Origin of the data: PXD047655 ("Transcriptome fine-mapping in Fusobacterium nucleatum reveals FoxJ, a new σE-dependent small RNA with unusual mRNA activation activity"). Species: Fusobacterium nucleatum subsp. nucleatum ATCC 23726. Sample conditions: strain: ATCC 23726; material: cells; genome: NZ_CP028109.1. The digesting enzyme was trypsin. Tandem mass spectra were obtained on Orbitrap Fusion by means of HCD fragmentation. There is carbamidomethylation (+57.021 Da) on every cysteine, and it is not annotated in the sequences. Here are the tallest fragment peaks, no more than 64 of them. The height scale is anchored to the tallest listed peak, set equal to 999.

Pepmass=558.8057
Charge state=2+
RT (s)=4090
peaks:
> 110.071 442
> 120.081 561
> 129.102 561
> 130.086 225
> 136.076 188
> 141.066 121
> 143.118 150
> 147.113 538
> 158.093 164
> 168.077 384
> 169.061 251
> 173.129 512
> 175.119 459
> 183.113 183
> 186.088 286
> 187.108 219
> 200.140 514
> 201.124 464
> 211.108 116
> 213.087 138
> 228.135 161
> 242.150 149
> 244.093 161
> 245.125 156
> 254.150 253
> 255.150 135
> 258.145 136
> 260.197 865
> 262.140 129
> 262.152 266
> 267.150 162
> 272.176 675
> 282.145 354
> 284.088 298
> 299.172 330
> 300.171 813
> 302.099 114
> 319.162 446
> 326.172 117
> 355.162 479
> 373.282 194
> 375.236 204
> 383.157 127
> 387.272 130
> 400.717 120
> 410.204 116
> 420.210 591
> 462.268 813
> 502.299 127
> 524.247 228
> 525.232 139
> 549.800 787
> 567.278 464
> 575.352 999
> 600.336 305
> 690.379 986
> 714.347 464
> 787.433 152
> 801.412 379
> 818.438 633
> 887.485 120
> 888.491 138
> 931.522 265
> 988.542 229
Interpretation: QGLQDLSISR
Estimated probability: 0.99
Competing matches: nothing close
Mods: none
Explained intensity: 40%
Bonds covered: 9 of 9
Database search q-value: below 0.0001
From protein: Methionine--tRNA ligase (metG, Q8RE57)
Position in protein: 197-206
Taxon: Fusobacterium nucleatum
Precursor neutral mass: 1115.597 Da
Fragment ions:
a2 158.093
b2-H2O 168.077
b2-NH3 169.061
y1 175.119
b2 186.088
y2-NH3 245.125
y2 262.152
b3-NH3 282.145
b3 299.172
y3 375.236
y7-H2O^2 400.717
b4-NH3 410.204
y4 462.268
b5-H2O 524.247
b5-NH3 525.232
prec-H2O^2 549.800
y5 575.352
y6 690.379
y7-NH3 801.412
y7 818.438
y8 931.522
y9 988.542